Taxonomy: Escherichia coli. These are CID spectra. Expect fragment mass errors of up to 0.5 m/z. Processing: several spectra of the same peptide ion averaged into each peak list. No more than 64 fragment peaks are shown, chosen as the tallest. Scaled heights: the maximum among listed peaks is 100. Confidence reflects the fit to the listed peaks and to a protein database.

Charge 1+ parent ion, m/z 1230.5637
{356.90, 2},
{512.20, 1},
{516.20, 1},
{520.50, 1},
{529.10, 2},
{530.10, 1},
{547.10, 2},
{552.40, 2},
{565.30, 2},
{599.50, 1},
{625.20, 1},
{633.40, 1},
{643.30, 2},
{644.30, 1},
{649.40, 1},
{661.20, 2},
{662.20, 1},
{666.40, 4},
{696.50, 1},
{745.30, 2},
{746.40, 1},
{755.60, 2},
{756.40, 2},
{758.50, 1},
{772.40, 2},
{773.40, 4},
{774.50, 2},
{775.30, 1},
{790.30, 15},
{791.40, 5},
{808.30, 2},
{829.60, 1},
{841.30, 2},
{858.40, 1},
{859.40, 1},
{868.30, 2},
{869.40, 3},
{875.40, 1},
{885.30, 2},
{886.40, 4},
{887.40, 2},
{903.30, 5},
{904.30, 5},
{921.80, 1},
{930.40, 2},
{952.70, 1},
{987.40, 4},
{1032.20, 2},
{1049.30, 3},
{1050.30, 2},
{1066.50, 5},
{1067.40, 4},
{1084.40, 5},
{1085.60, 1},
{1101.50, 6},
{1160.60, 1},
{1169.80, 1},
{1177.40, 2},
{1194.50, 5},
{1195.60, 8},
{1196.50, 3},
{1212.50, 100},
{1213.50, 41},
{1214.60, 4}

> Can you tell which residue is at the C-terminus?
Residue: lysine (K).

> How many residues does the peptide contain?
It has 10 residues.

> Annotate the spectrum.
661.20 b6-H2O, 662.20 b6-H2O iso1, 790.30 b7-H2O, 791.40 b7-H2O iso1, 987.40 y8, 1066.50 b9-H2O, 1067.40 b9-H2O iso1, 1101.50 y9, 1212.50 prec-H2O

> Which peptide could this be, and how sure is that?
{"ENGTYNEIYK": 0.99}

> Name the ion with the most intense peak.
m/z 1212.50 corresponds to prec-H2O, i.e. the whole peptide after loss of water.

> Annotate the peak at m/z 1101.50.
The peak at m/z 1101.50 is the ion y9, which here means the last 9 residues (NGTYNEIYK), charge 1+.

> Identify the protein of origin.
Glutamine-binding periplasmic protein (glnH, P0AEQ3), residues 231 to 240.